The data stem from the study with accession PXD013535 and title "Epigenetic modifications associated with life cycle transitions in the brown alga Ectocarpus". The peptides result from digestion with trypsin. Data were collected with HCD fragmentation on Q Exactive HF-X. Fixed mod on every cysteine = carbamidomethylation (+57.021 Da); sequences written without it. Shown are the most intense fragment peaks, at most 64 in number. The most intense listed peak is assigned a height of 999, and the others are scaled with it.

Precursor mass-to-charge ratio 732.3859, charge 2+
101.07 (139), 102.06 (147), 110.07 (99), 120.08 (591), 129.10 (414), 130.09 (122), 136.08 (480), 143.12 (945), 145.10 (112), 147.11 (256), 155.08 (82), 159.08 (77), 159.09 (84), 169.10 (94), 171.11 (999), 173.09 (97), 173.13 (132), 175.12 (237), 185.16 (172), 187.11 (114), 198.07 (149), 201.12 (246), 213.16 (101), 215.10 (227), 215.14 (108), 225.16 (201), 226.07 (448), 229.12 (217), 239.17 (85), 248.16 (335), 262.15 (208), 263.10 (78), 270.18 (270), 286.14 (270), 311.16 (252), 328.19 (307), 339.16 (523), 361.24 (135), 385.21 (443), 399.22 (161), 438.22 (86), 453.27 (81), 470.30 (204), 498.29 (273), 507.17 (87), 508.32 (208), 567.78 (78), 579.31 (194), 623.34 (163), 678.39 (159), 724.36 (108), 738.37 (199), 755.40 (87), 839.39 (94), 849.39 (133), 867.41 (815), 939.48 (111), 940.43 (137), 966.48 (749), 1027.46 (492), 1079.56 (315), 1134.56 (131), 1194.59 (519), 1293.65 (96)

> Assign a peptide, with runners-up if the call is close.
GLVDLVEDDFLTK - 99%

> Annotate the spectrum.
102.06 immonium E
120.08 immonium F
129.10 y1-H2O
130.09 y1-NH3
143.12 a2
147.11 y1
171.11 b2
185.16 internal-LV-CO
187.11 internal-VD-CO
201.12 internal-DL-CO
213.16 internal-LV
215.10 internal-VD
215.14 internal-LT
229.12 internal-DL
248.16 y2
263.10 internal-DF
270.18 b3
328.19 internal-LVD
361.24 y3
385.21 b4
470.30 a5
498.29 b5
507.17 internal-EDDF
623.34 y5
738.37 y6
849.39 y7-H2O
867.41 y7
966.48 y8
1079.56 y9
1194.59 y10
1293.65 y11

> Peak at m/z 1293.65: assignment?
Peak m/z 1293.65 -> y11: the last 11 residues (VDLVEDDFLTK), charge 1+.